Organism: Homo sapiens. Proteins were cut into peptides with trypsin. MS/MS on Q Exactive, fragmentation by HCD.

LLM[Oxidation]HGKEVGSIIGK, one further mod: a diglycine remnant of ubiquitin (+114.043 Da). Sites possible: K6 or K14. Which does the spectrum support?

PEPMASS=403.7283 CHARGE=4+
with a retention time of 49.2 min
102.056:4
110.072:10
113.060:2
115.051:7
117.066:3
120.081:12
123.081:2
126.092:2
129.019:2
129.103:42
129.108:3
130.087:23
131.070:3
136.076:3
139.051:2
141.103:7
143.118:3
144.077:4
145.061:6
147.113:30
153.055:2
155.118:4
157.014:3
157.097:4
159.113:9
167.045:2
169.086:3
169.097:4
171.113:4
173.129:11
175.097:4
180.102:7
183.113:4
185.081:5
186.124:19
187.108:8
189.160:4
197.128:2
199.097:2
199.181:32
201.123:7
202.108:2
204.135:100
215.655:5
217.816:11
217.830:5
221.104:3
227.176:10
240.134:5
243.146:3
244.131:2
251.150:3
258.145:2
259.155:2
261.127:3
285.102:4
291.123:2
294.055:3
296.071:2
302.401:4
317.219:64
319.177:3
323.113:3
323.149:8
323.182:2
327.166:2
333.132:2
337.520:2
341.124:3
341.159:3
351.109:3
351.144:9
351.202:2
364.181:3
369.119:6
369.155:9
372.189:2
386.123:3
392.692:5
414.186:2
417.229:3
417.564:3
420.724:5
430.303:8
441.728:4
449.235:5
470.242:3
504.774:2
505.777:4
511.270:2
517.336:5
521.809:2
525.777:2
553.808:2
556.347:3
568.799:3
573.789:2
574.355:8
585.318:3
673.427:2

site: K6 | peptide: LLM[Oxidation]HGK[GG]EVGSIIGK. It is K6, and not K14, that fits y1 at 147.113, y2 at 204.135 and y3 at 317.219.

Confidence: 0.99
Annotation:
- 102.056: imm E
- 110.072: imm H
- 117.066: GS-CO internal
- 129.103: y1-H2O
- 130.087: y1-NH3
- 143.118: IG-CO internal
- 145.061: GS internal
- 147.113: y1
- 157.097: VG internal
- 159.113: y3 2+
- 171.113: IG internal
- 173.129: SI-CO internal
- 183.113: SI-H2O internal
- 186.124: y2-H2O
- 187.108: y2-NH3
- 199.181: a2
- 201.123: SI internal
- 204.135: y2
- 215.655: y4 2+
- 227.176: b2
- 240.134: GSI-H2O internal
- 244.131: VGS internal
- 258.145: GSI internal
- 261.127: LM[Oxidation] internal
- 285.102: M[Oxidation]H internal
- 317.219: y3
- 372.189: K[GG]E internal
- 430.303: y4
- 470.242: b7 2+
- 511.270: b4
- 517.336: y5
- 556.347: y6-H2O
- 574.355: y6
- 673.427: y7